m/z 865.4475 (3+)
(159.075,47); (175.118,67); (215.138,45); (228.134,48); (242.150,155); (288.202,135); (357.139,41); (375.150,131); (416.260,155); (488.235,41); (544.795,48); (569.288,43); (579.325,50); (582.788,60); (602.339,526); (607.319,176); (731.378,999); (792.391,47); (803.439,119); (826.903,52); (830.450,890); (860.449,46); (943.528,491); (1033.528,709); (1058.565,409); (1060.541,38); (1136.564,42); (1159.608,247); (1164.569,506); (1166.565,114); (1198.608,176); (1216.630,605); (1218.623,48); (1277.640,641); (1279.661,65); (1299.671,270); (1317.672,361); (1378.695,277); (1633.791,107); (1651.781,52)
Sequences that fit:
  LQVEHPVTEMITGTDLVEWQLR (confidence 0.99)
PTMs: none | Calculated mass: 2593.3210 Da | Error: -0.1 ppm | Explained intensity: 93% | Protein: Methylcrotonoyl-CoA carboxylase subunit alpha, mitochondrial (MCCC1, Q96RQ3) | Taxon: Homo sapiens | Neutral mass: 2593.321 Da
Fragment annotation: 731.378 -> y5, 830.450 -> y6, 1033.528 -> b9, 1277.640 -> b11, 1216.630 -> y10, 602.339 -> y4, 1164.569 -> b10, 943.528 -> y7, 1058.565 -> y8, 1317.672 -> y11, 1378.695 -> b12, 1299.671 -> y11-H2O, 1159.608 -> y9, 1198.608 -> y10-H2O, 607.319 -> b5, 416.260 -> y3, 242.150 -> b2, 288.202 -> y2, 375.150 -> int. TGTD, 803.439 -> b7, 1633.791 -> b15-H2O, 175.118 -> y1, 582.788 -> b10^2+, 1651.781 -> b15, 579.325 -> a5, 228.134 -> int. QV, 159.075 -> int. TG, 215.138 -> int. IT

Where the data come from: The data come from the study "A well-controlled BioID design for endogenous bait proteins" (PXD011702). The material is from Homo sapiens. Recorded for this sample: strain: HCT116; material: cells; treatment: doxorubicin and biotin; dose: doxorubicin 1 µM; biotin 50 µM; time: 24 h; medium: McCoy's 5A with dialyzed FBS; extract: streptavidin enrichment of biotinylated proteins. The proteins underwent trypsin digestion. The spectra were recorded on Q Exactive. Fragments with a clear isotope pattern were recalculated as singly charged ions.